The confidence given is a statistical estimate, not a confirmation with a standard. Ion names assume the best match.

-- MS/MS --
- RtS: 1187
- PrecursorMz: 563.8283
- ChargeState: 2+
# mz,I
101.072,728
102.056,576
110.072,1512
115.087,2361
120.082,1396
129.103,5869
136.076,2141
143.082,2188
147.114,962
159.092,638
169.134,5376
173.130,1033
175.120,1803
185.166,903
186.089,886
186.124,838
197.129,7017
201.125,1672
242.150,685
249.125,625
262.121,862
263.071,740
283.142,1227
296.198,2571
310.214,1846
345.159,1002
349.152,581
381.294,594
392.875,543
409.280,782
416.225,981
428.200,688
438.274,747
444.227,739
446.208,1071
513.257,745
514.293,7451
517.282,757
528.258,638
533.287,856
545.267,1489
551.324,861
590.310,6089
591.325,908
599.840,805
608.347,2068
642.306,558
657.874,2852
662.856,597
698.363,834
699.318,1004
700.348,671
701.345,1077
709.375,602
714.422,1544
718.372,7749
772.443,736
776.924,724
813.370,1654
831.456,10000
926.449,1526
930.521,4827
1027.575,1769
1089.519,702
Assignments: 175.120 is y1, 533.287 is y5, 590.310 is y6, 718.372 is y7, 831.456 is y8, 416.225 is y8++, 930.521 is y9, 1027.575 is y10, 514.293 is y10++, 197.129 is b2, 296.198 is b3, 409.280 is b4, 701.345 is y7-NH3, 169.134 is a2, 186.089 is internal QG, 242.150 is internal IQ, 310.214 is internal PVI, 438.274 is internal PVIQ, 101.072 is immonium Q
Assignment: VPVIQGGMAVR (almost certain, 99%)
Chemical formula: C49H87N15O13S
Calculated monoisotopic mass: 1125.6328 Da
Error: +8.2 ppm
Intensity explained: 54%
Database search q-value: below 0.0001
From protein: Probable nitronate monooxygenase (DEACI_0866, A0A8S0Y437)
Protein's organism: Acididesulfobacillus acetoxydans
Precursor neutral mass: 1125.642 Da
Order taken from the database: G7-V10

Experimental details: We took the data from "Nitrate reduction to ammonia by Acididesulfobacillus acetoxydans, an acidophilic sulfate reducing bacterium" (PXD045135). Biological source: Acididesulfobacillus acetoxydans. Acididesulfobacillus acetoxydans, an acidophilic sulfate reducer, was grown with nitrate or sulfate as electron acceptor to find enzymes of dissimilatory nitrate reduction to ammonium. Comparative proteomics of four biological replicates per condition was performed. Sample details: strain: DSM 29876; material: cells; medium: anoxic basal medium with glycerol and yeast extract; time: mid-exponential phase; treatment: sulfate as electron acceptor (20 mM sulfate). The proteins had been digested by trypsin. Note that the data were acquired on Orbitrap Exploris 480 with HCD fragmentation.